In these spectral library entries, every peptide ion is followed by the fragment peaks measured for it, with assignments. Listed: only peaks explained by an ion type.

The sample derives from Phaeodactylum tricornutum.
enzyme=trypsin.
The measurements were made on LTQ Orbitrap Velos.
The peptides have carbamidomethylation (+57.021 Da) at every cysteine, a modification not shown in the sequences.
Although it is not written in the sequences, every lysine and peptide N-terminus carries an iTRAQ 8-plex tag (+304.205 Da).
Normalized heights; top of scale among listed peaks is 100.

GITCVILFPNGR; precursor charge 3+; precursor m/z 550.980
133.043;10% = imm C(cam)
222.121;9% = y_4^2+
227.176;6% = int. IL
295.657;7% = y_5^2+
443.236;75% = y_4
475.316;16% = b_2
538.293;19% = y_9^2+
576.359;10% = b_3
590.304;81% = y_5
703.388;100% = y_6
736.392;44% = b_4
816.472;49% = y_7
835.463;75% = b_5
915.537;9% = y_8
948.543;37% = b_6
1061.622;11% = b_7
Posterior probability: 99%

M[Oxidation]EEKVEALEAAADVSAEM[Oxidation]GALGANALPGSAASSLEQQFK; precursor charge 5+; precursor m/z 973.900
314.145;12% = int. GANA
451.315;33% = y_1
598.384;36% = y_2
726.441;17% = y_3
777.937;12% = b_8^2+
827.438;100% = y_13^2+
842.457;14% = b_9^2+
854.502;15% = y_4
877.970;21% = b_10^2+
883.979;21% = y_14^2+
913.490;22% = b_11^2+
949.009;20% = b_12^2+
983.553;24% = y_5
1006.524;44% = b_13^2+
1040.555;20% = y_18^2+
1056.056;63% = b_14^2+
1096.624;16% = y_6
1097.087;18% = y_19^2+
1099.571;36% = b_15^2+
1126.087;21% = b_16-H2O^2+
1199.614;43% = b_17^2+
1270.692;13% = y_8
1337.157;20% = b_20^2+
1341.723;12% = y_9
1393.697;10% = b_21^2+
1653.873;37% = y_13
Posterior probability: 99%

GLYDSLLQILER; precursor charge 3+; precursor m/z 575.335
101.071;5% = imm Q
136.076;51% = imm Y
175.119;30% = y_1
242.150;18% = int. LQ
243.134;6% = int. LE
279.097;14% = int. YD
287.135;6% = y_2-NH3
304.162;17% = y_2
305.211;6% = tag ion
320.692;10% = y_5-H2O^2+
355.233;8% = int. LLQ
362.230;31% = b_1
400.219;6% = y_3-NH3
417.245;35% = y_3
447.321;16% = a_2
475.315;74% = b_2
530.329;62% = y_4
638.377;25% = b_3
640.377;9% = y_5-H2O
641.361;21% = y_5-NH3
658.387;100% = y_5
753.404;53% = b_4
771.471;88% = y_6
812.442;8% = a_5
822.427;55% = b_5-H2O
840.437;72% = b_5
884.559;11% = y_7
925.527;12% = a_6
935.511;17% = b_6-H2O
953.521;43% = b_6
971.585;13% = y_8
1066.604;8% = b_7
1086.609;12% = y_9
1194.661;7% = b_8
Posterior probability: 99%